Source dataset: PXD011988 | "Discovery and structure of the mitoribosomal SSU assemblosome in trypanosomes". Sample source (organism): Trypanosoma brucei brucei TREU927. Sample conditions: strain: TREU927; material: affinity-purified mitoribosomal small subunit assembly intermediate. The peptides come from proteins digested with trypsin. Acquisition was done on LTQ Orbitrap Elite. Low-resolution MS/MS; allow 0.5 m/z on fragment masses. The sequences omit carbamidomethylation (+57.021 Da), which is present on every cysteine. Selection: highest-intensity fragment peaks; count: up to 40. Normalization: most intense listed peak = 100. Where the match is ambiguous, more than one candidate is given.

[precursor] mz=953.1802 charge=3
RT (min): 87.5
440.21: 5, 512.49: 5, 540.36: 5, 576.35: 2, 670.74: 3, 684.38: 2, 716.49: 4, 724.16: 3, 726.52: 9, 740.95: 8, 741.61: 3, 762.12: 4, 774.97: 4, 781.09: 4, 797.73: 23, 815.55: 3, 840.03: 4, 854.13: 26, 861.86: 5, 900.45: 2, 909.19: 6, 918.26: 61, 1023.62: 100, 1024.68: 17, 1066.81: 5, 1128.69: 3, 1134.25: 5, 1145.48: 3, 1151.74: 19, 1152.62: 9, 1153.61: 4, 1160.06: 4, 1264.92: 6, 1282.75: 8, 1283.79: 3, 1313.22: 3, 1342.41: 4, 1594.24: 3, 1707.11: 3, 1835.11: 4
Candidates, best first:
#1 FEYLPEVHIPAALLLQPSLWTYTR [0.99]
Mods: none; Elemental formula: C138H205N31O35; Theoretical neutral mass: 2856.5214 Da; Matched intensity: 83%; Backbone bonds with an ion: 10 of 23; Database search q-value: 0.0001; Species: Trypanosoma brucei; Observed mass: 2856.519 Da
Fragment ions: {"1023.62": "y8", "918.26": "b16 2+", "854.13": "b15 2+", "797.73": "b14 2+", "1151.74": "y9", "1024.68": "y8 isotope", "726.52": "y5", "1152.62": "y9 isotope", "740.95": "b13 2+", "1264.92": "y10", "909.19": "b16-H2O 2+", "512.49": "y8 2+", "440.21": "b3", "540.36": "y4", "1066.81": "b19 2+", "1342.41": "b23 2+", "1160.06": "b20 2+", "1835.11": "b16", "1707.11": "b15", "1128.69": "b9", "684.38": "b12 2+", "576.35": "y9 2+"}